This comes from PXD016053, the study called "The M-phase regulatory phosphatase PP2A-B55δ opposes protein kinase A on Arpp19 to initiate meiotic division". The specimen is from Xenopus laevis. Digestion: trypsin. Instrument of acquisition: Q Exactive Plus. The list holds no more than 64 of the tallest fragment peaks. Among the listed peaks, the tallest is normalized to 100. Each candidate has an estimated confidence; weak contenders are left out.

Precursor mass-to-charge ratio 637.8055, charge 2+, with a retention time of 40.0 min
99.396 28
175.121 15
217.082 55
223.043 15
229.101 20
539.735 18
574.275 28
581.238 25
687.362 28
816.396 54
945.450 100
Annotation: 945.450: y_8; 217.082: b_2; 816.396: y_7; 574.275: y_5; 687.362: y_6; 175.121: y_1
Peptide: TDLEELNMGPR (confidence 99%)
Elemental formula: C52H87N15O20S
Theoretical neutral mass: 1273.5973 Da
Precursor error: -0.6 ppm
Explained intensity: 73%
Cleavages seen: 6 of 10